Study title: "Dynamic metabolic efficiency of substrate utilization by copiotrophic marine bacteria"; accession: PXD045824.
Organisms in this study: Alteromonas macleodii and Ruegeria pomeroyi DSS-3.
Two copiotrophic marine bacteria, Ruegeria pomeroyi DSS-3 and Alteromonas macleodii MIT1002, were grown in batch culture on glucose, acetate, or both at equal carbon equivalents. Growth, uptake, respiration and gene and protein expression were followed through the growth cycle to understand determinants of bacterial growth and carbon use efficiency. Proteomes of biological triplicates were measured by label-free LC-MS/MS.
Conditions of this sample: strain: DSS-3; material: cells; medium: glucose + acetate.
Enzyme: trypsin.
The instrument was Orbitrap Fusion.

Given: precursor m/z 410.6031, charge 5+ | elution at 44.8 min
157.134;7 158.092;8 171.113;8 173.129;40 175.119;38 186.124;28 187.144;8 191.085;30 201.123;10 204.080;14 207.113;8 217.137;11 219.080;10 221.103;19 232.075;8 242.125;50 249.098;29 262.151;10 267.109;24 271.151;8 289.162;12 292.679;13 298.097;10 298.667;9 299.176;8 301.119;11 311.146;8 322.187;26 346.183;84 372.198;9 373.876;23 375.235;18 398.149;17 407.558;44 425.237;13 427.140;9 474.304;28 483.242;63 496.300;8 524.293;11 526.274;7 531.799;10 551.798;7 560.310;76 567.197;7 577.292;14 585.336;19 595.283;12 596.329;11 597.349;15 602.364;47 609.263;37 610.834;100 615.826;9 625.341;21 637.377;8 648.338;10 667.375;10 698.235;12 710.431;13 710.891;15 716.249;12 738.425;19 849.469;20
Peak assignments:
* 175.12 = y1 +R
* 289.16 = y2 +N
* 346.18 = y3 +G
* 483.24 = y4 +H
* 242.13 = y4^2
* 596.33 = y5 +L
* 298.67 = y5^2
* 849.47 = y8 +PGV
* 425.24 = y8^2
* 531.80 = y10^2 +GR
* 560.31 = y11^2 +G
* 373.88 = y11^3
* 610.83 = y12^2 +T
* 407.56 = y12^3
* 667.38 = y13^2 +L
* 710.89 = y14^2 +S
* 398.15 = b3 +MEH
* 716.25 = b6 +C(cam)AS
* 158.09 = y1-NH3
* 271.15 = y2-H2O
* 551.80 = y11-NH3^2
* 698.24 = b6-H2O
* 173.13 = SL-CO internal
* 201.12 = SL internal
* 204.08 = C(cam)A-CO internal
* 232.08 = C(cam)A internal
* 249.10 = EH-H2O internal
* 267.11 = EH internal
* 298.10 = HC(cam) internal
* 372.20 = TGGR internal
* 427.14 = EHC(cam) internal
Suggested sequence: MEHC(cam)ASLTGGRPGVLHGNR, 0.99
Modifications: carbamidomethylation on C4 | Monoisotopic mass: 2047.9792 Da | Precursor error: -0.1 ppm | Matched intensity: 61% | Bond coverage: 12 of 18 | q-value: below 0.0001 | Source protein: Tryptophan synthase beta chain (trpB, Q5LV94) | Residues: 277-295 | Taxon: Ruegeria pomeroyi